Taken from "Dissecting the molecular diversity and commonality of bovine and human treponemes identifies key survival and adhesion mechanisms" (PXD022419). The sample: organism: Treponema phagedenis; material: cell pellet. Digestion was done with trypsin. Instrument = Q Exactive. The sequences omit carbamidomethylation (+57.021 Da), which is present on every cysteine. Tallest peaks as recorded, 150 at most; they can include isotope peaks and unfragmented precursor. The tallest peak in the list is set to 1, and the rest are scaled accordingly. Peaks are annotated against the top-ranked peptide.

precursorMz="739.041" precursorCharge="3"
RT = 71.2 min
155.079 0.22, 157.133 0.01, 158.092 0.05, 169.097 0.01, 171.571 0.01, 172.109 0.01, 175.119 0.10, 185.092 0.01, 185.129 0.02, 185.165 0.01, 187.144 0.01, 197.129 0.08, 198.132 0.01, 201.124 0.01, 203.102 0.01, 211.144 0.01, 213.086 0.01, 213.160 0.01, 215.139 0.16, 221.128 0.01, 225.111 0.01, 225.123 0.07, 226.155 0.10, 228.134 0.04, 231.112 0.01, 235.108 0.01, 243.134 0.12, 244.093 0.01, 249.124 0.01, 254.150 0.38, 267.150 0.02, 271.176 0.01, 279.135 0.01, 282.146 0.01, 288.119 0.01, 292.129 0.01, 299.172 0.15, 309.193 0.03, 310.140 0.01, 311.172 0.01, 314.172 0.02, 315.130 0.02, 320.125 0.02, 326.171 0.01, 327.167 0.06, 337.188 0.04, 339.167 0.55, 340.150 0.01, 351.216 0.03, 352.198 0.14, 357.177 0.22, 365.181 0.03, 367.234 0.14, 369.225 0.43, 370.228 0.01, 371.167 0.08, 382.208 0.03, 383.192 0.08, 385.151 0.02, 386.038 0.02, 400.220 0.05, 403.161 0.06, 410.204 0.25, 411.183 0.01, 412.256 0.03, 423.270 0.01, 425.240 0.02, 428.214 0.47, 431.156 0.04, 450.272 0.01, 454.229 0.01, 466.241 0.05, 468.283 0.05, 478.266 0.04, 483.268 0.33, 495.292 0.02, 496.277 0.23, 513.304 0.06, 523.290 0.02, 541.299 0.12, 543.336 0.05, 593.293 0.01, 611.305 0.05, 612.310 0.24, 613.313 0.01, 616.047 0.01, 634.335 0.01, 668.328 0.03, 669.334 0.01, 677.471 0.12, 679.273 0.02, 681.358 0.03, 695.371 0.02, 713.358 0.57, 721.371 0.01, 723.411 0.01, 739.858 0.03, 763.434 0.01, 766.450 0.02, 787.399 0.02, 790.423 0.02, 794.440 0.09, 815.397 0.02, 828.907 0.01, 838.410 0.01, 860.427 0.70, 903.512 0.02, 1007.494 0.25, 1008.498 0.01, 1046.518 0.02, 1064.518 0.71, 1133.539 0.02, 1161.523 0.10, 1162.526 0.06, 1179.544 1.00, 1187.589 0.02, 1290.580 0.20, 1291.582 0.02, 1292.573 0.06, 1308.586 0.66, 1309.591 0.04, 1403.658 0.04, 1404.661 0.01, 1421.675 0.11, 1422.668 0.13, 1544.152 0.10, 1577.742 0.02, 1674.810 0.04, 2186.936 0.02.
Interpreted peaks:
internal-AI-CO	157.133
y1-NH3	158.092
y1	175.119
internal-AI	185.129
internal-VI-CO	185.165
internal-IP	211.144
internal-VI	213.160
a2	215.139
internal-FT-CO	221.128
b2-H2O	225.123
internal-LN	228.134
internal-FT-H2O	231.112
b2	243.134
internal-EN	244.093
internal-FT	249.124
internal-PGV	254.150
internal-LNA	299.172
internal-N[+0.9840]GF	320.125
b3-H2O	339.167
b3-NH3	340.150
y3-H2O	351.216
y3-NH3	352.198
b3	357.177
internal-IPGV	367.234
y3	369.225
y3 isotope	370.228
a4	400.220
b4-H2O	410.204
b4-NH3	411.183
internal-LNAI	412.256
b4	428.214
y4-NH3	466.241
y4	483.268
internal-PGVIE	496.277
a5	513.304
b5-H2O	523.290
b5	541.299
internal-PGVIEN[+0.9840]	611.305
y5	612.310
y5 isotope	613.313
b7	695.371
y6	713.358
a8	766.450
b8	794.440
y15-H2O++	828.907
y7	860.427
y8	1007.494
y8 isotope	1008.498
y9	1064.518
y10-H2O	1161.523
y10-H2O isotope	1162.526
y10	1179.544
y11-H2O	1290.580
y11-H2O isotope	1291.582
y11	1308.586
y11 isotope	1309.591
y12-H2O	1403.658
y12-H2O isotope	1404.661
y12	1421.675
y12 isotope	1422.668
y15	1674.810
Ranked matches:
1. ELNAIPGVIEN[+0.9840]GFFTENPPR (99%)
Mods: deamidation on N11 | Chemical formula: C100H151N25O32 | Calculated monoisotopic mass: 2214.0957 Da | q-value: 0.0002 | Source protein: Ribose-5-phosphate isomerase A (rpiA, A0A0B7H081) | Measured neutral mass: 2214.101 Da | Order taken from the database: E1-L2, P6-G7